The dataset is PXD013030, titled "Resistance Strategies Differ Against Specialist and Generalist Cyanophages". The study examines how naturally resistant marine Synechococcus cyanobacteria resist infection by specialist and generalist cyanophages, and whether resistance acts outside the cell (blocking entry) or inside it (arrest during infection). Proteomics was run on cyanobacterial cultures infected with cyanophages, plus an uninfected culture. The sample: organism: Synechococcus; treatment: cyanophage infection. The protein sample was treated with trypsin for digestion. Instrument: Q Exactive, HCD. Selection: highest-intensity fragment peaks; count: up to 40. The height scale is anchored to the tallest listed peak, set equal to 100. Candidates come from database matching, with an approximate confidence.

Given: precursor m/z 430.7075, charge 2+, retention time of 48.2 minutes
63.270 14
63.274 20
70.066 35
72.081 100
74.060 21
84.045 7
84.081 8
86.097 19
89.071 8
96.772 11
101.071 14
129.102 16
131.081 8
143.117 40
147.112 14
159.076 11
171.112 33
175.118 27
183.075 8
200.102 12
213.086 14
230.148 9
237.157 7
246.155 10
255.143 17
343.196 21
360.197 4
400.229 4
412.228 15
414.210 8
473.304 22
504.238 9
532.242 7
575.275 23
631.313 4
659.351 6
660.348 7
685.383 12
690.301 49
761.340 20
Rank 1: VADAEEAR
Estimated probability: 99%
Mods: none
Theoretical neutral mass: 859.4036 Da
Error: -3.6 ppm
Bonds covered: 6 of 7
Ion assignments:
63.270 14 ?
63.274 20 ?
70.066 35 ?
72.081 100 imm V
74.060 21 ?
84.045 7 imm E-H2O
84.081 8 ?
86.097 19 ?
89.071 8 ?
96.772 11 ?
101.071 14 ?
129.102 16 ?
131.081 8 ?
143.117 40 a2
147.112 14 ?
159.076 11 ?
171.112 33 b2
175.118 27 y1
183.075 8 ?
200.102 12 ?
213.086 14 ?
230.148 9 ?
237.157 7 ?
246.155 10 y2
255.143 17 ?
343.196 21 ?
360.197 4 ?
400.229 4 ?
412.228 15 ?
414.210 8 ?
473.304 22 ?
504.238 9 y4
532.242 7 ?
575.275 23 y5
631.313 4 ?
659.351 6 ?
660.348 7 ?
685.383 12 ?
690.301 49 y6
761.340 20 y7